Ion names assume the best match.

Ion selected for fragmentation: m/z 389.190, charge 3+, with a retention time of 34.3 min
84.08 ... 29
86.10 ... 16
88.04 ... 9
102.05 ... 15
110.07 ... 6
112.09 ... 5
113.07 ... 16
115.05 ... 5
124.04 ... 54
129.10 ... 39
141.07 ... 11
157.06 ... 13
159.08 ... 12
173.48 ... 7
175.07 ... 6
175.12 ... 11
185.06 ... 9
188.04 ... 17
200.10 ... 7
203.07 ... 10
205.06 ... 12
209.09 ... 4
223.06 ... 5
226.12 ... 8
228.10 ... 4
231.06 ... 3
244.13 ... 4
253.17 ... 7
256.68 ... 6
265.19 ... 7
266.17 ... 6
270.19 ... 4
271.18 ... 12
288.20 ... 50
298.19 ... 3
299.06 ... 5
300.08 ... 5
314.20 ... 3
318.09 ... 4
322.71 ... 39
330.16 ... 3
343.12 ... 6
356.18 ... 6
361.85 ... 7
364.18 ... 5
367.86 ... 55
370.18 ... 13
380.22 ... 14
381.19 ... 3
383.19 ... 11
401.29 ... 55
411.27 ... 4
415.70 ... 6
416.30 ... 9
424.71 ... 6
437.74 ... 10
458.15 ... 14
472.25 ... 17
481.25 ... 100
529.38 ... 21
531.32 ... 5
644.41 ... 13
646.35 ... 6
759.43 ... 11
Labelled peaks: 288.20 -> y2, 401.29 -> y3, 529.38 -> y4, 265.19 -> y4 2+, 644.41 -> y5, 322.71 -> y5 2+, 759.43 -> y6, 380.22 -> y6 2+, 437.74 -> y7 2+, 481.25 -> y8 2+, 370.18 -> y9 3+, 205.06 -> b2, 270.19 -> y2-H2O, 271.18 -> y2-NH3, 256.68 -> y4-NH3 2+, 314.20 -> y5-NH3 2+, 472.25 -> y8-H2O 2+, 141.07 -> b2-CH4SO, 228.10 -> b3-CH4SO, 343.12 -> b4-CH4SO, 458.15 -> b5-CH4SO, 367.86 -> p-CH4SO 3+, 383.19 -> p-H2O 3+, 175.07 -> SD-CO internal, 185.06 -> SD-H2O internal, 203.07 -> SD internal, 231.06 -> DD internal, 244.13 -> DK internal, 300.08 -> SDD-H2O internal, 318.09 -> SDD internal, 84.08 -> imm. K-NH3, 86.10 -> imm. L/I, 88.04 -> imm. D, 112.09 -> imm. R-NH3
Call: GM(+15.99)SDDDKIRL
Assignment confidence: 0.99
PTMs: oxidation on M2
Chemical formula: C46H80N14O19S
Monoisotopic mass: 1164.5445 Da
Bond coverage: 8 of 9
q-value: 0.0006
Protein match: Conserved oligomeric Golgi complex subunit 2 (COG2, Q14746)
Organism: Homo sapiens
Measured neutral mass: 1164.548 Da

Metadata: The sample material stems from Homo sapiens. No protease was added before measurement. The fragmentation method was HCD, and the measurements were made on Orbitrap Fusion.